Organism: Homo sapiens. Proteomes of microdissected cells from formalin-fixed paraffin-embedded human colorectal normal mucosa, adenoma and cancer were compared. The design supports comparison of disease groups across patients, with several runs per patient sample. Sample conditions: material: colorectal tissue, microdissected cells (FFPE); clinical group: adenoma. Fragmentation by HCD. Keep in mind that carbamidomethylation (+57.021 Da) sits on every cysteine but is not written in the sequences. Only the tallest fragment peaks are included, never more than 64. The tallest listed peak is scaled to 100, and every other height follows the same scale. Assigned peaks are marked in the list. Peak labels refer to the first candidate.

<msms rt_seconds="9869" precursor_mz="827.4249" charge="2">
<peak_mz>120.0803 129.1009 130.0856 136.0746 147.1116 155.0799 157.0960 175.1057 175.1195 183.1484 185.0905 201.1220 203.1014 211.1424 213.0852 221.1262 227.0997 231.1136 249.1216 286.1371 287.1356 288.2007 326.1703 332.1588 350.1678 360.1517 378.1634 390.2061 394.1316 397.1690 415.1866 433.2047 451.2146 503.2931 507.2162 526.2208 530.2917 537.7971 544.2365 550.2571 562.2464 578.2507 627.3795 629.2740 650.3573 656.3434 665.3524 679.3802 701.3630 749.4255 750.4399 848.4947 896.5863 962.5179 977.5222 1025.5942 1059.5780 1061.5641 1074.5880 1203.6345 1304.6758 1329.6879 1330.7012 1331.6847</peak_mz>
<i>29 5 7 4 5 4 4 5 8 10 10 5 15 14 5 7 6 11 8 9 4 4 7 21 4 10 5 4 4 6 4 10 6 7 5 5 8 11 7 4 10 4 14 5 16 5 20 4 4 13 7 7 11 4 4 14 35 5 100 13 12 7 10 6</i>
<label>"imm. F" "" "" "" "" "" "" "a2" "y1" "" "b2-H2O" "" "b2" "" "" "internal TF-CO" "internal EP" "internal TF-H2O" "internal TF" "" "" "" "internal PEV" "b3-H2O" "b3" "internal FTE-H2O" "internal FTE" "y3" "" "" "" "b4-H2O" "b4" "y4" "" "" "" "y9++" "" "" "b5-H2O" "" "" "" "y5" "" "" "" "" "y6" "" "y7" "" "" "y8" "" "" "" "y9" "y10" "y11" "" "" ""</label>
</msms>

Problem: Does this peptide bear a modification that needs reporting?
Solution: No, none.

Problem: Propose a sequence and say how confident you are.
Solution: TTFTEPEVVFLQSR 99%